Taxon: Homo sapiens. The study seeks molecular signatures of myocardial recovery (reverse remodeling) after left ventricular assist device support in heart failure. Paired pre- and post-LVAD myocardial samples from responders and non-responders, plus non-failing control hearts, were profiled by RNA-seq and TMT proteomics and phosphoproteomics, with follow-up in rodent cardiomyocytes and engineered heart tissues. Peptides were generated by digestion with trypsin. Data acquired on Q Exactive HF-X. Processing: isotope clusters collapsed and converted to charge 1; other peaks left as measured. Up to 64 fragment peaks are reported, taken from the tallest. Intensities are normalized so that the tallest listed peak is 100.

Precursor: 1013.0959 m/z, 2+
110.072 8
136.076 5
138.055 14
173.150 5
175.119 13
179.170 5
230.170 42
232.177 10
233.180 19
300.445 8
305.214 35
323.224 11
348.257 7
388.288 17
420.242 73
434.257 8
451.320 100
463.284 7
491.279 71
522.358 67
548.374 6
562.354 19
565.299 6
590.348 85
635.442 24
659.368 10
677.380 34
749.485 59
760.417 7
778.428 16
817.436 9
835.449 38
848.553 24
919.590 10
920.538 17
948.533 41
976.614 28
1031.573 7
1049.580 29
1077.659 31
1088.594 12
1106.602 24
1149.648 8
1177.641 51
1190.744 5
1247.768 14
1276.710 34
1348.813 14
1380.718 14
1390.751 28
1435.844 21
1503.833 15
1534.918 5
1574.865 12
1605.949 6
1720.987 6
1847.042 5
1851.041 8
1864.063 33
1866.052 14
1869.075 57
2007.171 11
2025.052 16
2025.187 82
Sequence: [TMTpro]-DAVSTGLTGAVNLAK[TMTpro] [99%]
Chemical formula: C76[13C]14H155N19[15N]4O28; Calculated mass: 2024.1763 Da; Precursor error: +0.5 ppm; Share of listed intensity explained: 77%; Bond coverage: 14 of 14; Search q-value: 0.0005; Organism: Homo sapiens
Marked peaks: 305.214 cleaved tag, 420.242 b1, 451.320 y1, 463.284 a2, 491.279 b2, 522.358 y2, 562.354 a3, 590.348 b3, 635.442 y3, 659.368 b4-H2O, 677.380 b4, 749.485 y4, 760.417 b5-H2O, 778.428 b5, 817.436 b6-H2O, 835.449 b6, 848.553 y5, 919.590 y6, 920.538 a7, 948.533 b7, 976.614 y7, 1031.573 b8-H2O, 1049.580 b8, 1077.659 y8, 1088.594 b9-H2O, 1106.602 b9, 1149.648 a10, 1177.641 b10, 1190.744 y9, 1247.768 y10, 1276.710 b11, 1348.813 y11, 1390.751 b12, 1435.844 y12, 1503.833 b13, 1534.918 y13, 1574.865 b14, 1605.949 y14, 2025.187 precursor